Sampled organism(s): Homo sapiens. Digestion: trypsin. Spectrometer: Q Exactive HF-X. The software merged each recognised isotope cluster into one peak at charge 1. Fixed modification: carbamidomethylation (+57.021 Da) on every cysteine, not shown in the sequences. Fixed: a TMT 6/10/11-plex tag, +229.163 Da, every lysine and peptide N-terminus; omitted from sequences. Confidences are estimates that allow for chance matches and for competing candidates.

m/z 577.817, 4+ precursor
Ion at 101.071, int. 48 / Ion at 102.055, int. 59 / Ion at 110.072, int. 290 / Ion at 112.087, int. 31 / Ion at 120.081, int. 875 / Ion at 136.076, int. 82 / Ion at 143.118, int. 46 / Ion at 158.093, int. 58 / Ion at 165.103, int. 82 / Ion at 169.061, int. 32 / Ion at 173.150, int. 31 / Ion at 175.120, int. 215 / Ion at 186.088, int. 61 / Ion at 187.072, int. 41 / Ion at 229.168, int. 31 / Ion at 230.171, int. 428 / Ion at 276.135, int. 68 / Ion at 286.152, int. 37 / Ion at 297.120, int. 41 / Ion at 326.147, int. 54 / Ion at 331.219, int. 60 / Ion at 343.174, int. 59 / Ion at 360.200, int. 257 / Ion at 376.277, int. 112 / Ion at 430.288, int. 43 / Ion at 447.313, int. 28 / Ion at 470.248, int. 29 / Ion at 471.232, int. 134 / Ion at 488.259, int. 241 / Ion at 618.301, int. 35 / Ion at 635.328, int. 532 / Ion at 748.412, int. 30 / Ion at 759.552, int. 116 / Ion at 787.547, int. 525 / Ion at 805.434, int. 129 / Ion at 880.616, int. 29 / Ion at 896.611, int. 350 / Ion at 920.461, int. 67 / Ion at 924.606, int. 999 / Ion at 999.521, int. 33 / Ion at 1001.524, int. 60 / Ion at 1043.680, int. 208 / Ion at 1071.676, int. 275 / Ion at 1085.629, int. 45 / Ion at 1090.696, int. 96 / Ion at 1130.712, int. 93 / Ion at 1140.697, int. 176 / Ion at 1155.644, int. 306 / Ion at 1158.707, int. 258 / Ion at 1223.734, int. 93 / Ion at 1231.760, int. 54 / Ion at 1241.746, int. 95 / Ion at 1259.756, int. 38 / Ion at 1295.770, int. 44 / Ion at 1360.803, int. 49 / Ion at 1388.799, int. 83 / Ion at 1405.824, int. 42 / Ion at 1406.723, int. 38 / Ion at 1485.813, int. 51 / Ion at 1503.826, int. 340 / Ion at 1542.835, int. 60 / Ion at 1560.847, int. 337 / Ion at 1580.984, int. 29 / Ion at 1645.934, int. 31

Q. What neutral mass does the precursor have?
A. 2307.239 Da, which is the difference m/z − 1.00728 multiplied by 4.

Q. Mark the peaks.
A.
mz,ion
175.120,y1
360.200,y3
488.259,y4
635.328,y5
748.412,y6
805.434,y7
920.461,y8
331.219,b1
430.288,b2
787.547,b3
924.606,b4
1071.676,b5
1158.707,b6
1259.756,b7
1388.799,b8
1503.826,b9
1560.847,b10
158.093,y1-NH3
286.152,y2-NH3
343.174,y3-NH3
470.248,y4-H2O
471.232,y4-NH3
618.301,y5-NH3
1140.697,b6-H2O
1241.746,b7-H2O
1485.813,b9-H2O
1542.835,b10-H2O
759.552,a3
896.611,a4
1043.680,a5
1130.712,a6
1231.760,a7
1360.803,a8
186.088,int QG
276.135,int FQ
101.071,Q immonium
102.055,E immonium
110.072,H immonium
112.087,R-NH3 immonium
120.081,F immonium
230.171,cleaved tag

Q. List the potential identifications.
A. TVKHFSTEDGIFQGQR (confidence 0.99)

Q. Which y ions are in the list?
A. y1, y3, y4, y5, y6, y7 and y8.

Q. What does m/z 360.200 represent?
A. The ion y3 gives the peak at m/z 360.200; it corresponds to the last 3 residues (GQR), charge 1+.

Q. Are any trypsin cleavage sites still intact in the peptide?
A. After K3; 1 in total.

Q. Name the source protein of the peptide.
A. WD repeat-containing protein 74 (WDR74, Q6RFH5), residues 66 to 81.